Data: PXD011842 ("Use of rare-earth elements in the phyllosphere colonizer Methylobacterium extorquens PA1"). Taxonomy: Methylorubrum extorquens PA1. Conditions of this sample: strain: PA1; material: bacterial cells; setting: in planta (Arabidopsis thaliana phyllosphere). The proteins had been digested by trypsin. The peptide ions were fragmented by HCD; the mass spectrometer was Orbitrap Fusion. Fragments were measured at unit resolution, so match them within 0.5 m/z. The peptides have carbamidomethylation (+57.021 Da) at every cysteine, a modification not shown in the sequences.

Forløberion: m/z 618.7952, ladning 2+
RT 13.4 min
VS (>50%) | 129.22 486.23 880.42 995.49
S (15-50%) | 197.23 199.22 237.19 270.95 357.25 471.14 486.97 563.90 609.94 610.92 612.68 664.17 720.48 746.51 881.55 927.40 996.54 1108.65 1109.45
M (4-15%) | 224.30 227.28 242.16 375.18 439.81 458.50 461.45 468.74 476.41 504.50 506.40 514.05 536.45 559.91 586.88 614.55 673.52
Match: QLSNTASSSDAR (confidence 60%)
Peak annotations: b_2-18 at 224.30; b_2 at 242.16; precursor-18(2+) at 609.94; y_10 at 995.49; y_10+i at 996.54; y_11 at 1108.65